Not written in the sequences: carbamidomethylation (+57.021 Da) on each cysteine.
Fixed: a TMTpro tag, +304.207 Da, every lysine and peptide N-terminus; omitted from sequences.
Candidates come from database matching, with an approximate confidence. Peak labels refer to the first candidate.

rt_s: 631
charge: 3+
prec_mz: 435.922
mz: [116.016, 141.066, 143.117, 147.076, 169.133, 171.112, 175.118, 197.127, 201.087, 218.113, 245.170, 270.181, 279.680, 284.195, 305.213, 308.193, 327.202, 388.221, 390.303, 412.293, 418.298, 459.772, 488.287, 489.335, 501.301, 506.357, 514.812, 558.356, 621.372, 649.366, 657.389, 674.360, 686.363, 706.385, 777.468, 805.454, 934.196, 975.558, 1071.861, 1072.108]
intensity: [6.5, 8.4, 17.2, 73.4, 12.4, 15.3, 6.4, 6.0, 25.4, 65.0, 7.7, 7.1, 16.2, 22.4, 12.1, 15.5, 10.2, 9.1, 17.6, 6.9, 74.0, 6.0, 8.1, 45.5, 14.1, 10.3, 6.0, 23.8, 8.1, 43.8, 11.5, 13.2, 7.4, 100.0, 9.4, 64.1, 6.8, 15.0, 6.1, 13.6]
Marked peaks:
147.076: y1
218.113: y2
388.221: y4
501.301: y5
657.389: y7
418.298: b1
489.335: b2
649.366: b3
706.385: b4
805.454: b5
975.558: b7
201.087: y2-NH3
390.303: a1
621.372: a3
143.117: int IG-CO
171.112: int IG
270.181: int GVI
284.195: int IGI
327.202: int GVIG
305.213: whole tag
Proposed sequence: LACGVIGIAQ (99%)
Modifications: only the fixed ones
Chemical formula: C51[13C]7H101N13[15N]2O16S
Monoisotopic mass: 1304.7447 Da
Intensity explained: 77%
Cleavages seen: 9 of 9
Source protein: Superoxide dismutase [Cu-Zn] (SOD1, P00441)
Residues: 145-154
Organism: Homo sapiens
Neutral mass: 1304.744 Da

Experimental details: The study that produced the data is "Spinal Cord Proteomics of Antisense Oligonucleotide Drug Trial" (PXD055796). The biological material was derived from Homo sapiens. Peptides were generated by digestion with trypsin. The mass spectrometer used was Orbitrap Astral, with HCD as the fragmentation method.